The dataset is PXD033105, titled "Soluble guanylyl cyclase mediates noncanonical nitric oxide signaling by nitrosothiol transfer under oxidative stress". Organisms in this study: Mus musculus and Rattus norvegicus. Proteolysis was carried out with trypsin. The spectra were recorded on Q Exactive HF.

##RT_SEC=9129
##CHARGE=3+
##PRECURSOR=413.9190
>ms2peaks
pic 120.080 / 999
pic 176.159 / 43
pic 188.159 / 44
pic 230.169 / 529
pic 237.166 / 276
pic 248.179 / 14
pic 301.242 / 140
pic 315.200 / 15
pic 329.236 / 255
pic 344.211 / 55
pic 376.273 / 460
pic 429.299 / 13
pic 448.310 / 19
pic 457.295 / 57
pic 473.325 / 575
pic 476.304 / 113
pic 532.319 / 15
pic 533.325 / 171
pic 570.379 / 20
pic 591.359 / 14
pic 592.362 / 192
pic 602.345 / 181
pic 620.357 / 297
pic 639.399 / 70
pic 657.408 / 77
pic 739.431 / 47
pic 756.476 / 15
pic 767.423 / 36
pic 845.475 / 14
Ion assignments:
* 376.273 = y1 +K[TMT6plex]
* 473.325 = y2 +P
* 237.166 = y2²⁺
* 329.236 = b1 +[TMT6plex]-V
* 476.304 = b2 +F
* 533.325 = b3 +G
* 620.357 = b4 +S
* 767.423 = b5 +F
* 602.345 = b4-H2O
* 301.242 = a1
* 448.310 = a2
* 592.362 = a4
* 739.431 = a5
* 120.080 = immonium F
* 230.169 = whole tag
First choice: [TMT6plex]-VFGSFPK[TMT6plex]
Conf.: secure
Chemical formula: C55[13C]8H96N10[15N]2O13
Theoretical neutral mass: 1238.7429 Da
Mass error: -6.2 ppm
Bonds covered: 6 of 6
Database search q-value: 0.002
Measured neutral mass: 1238.735 Da